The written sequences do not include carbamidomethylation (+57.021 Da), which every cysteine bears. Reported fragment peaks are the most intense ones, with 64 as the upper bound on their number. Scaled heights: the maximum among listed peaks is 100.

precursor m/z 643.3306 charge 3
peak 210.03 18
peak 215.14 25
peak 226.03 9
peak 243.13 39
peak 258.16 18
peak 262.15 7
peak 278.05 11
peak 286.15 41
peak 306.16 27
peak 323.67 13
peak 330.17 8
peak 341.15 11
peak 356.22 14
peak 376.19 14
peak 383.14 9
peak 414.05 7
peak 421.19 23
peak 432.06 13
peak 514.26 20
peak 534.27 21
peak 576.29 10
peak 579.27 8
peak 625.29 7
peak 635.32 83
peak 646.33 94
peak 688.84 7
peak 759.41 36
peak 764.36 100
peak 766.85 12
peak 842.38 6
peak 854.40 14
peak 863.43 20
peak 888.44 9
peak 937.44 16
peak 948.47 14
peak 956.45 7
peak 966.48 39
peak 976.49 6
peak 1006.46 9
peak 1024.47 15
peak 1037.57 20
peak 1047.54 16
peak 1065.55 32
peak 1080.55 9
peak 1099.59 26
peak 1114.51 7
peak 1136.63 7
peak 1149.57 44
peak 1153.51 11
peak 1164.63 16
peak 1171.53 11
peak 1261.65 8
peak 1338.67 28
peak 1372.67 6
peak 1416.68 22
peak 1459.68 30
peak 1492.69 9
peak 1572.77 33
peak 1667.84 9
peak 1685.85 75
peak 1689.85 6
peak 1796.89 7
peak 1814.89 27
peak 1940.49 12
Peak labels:
mz,ion
215.14,a2+
243.13,b2+
306.16,y2+
356.22,b3+
421.19,y3+
534.27,y4+
635.32,y5+
764.36,y6+
863.43,y7+
948.47,b9-H2O+
966.48,b9+
1047.54,b10-H2O+
1065.55,b10+
1136.63,a11+
1164.63,b11+
1372.67,y12+
1459.68,y13+
1572.77,y14+
1667.84,y15-H2O+
1685.85,y15+
1796.89,y16-H2O+
1814.89,y16+
Top hit: LEILSHEGSVVETIDMR
Probability: 99%
Lower-ranked matches: none close
Modified residues: none
Chemical formula: C82H138N22O29S
Intensity explained: 50%
Bonds covered: 12 of 16
Protein's organism: Saccharomyces cerevisiae
Order not shown by the fragments: H6-S9, M16-R17

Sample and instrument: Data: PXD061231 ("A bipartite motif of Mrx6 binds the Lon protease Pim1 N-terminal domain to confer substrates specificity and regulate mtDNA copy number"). Sample source (organism): Saccharomyces cerevisiae. Experimental condition: material: mitochondria. Proteolysis: trypsin. The mass spectrometer was impact II. These are deconvoluted peaks, so an ion of higher charge, the precursor included, can appear at its 1+ m/z.